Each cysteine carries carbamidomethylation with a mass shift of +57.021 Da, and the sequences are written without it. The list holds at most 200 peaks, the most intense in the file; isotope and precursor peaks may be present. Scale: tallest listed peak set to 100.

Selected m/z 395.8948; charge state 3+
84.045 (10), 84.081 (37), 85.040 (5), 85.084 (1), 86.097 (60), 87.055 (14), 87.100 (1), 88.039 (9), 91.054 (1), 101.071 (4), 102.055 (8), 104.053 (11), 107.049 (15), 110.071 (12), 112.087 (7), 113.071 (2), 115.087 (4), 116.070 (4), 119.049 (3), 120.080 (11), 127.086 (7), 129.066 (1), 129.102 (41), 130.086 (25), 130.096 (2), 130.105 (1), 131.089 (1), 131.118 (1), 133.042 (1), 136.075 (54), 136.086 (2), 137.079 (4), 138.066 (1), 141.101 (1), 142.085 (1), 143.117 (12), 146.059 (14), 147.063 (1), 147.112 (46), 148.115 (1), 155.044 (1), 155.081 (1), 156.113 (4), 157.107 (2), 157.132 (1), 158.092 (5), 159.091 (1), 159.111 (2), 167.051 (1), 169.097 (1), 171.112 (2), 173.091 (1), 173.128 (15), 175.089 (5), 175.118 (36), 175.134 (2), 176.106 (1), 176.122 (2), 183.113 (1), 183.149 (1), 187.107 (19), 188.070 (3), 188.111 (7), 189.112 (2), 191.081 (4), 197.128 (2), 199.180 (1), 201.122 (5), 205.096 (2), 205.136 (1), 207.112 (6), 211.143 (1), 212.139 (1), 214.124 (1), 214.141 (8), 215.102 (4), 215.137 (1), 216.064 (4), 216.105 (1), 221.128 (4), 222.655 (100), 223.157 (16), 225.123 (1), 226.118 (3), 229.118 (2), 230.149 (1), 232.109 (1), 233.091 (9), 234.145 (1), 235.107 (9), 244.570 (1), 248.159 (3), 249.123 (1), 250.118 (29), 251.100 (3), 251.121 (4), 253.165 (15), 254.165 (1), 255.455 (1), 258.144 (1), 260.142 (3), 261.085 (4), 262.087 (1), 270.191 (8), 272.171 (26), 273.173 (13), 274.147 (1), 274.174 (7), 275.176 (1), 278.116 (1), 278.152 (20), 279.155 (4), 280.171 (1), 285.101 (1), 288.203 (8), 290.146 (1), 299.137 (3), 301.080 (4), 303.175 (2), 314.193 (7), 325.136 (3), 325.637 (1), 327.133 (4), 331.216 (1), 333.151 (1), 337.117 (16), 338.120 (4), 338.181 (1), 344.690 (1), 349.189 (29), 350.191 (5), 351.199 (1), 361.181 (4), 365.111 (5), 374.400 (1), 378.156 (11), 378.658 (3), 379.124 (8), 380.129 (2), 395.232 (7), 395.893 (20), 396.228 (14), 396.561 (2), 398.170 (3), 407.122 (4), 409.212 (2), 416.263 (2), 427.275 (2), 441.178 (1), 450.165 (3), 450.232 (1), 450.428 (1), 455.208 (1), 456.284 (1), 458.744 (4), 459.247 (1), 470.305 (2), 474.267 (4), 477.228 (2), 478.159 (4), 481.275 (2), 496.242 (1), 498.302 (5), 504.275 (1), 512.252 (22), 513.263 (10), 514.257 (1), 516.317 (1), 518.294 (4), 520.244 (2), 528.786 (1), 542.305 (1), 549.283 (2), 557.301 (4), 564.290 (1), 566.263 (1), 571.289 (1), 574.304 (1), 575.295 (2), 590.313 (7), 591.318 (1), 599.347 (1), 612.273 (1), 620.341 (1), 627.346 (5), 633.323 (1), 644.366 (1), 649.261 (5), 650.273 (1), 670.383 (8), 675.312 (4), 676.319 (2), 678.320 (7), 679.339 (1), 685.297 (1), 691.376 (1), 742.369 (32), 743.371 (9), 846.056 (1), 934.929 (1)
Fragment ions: E-H2O immonium at 84.045, L/I immonium at 86.097, L/I immonium 13C at 87.100, D immonium at 88.039, E immonium at 102.055, R-NH3 immonium at 112.087, b2-NH3(2+) at 127.086, y1-H2O at 157.107, y1-NH3 at 158.092, y1 at 175.118, y1 13C at 176.122, y3-NH3(2+) at 214.141, y3(2+) at 222.655, y3(2+) 13C at 223.157, b2-NH3 at 253.165, b2 at 270.191, y4(2+) at 280.171, y2-NH3 at 314.193, y2 at 331.216, y5(2+) at 344.690, parent(3+) at 395.893, parent(3+) 13C at 396.228, parent(3+) 13C2 at 396.561, y6(2+) at 409.212, y3-NH3 at 427.275, y7-NH3(2+) at 450.232, y7(2+) at 458.744, y7(2+) 13C at 459.247, a4 at 470.305, b4-NH3 at 481.275, b4 at 498.302, int RVEE at 514.257, y4-NH3 at 542.305, a5 at 599.347, b5 at 627.346, b6 at 742.369, b6 13C at 743.371
Peptide call: LRVEEDIRR
Probability correct: 0.99
Modifications: none
Monoisotopic mass: 1184.6626 Da
Share of listed intensity explained: 32%
Backbone bonds with an ion: 7 of 8
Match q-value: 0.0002
Neutral mass: 1184.663 Da
Order not fixed by the main ion series: L1-R2

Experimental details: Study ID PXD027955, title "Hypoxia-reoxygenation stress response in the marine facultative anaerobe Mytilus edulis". The sample originates from Mytilus edulis. Experimental condition: material: digestive gland mitochondria; extract: phosphoprotein enrichment; treatment: hypoxia-reoxygenation (10 min anoxia, 15 min reoxygenation). Digestion protease: trypsin. The data come from Q Exactive.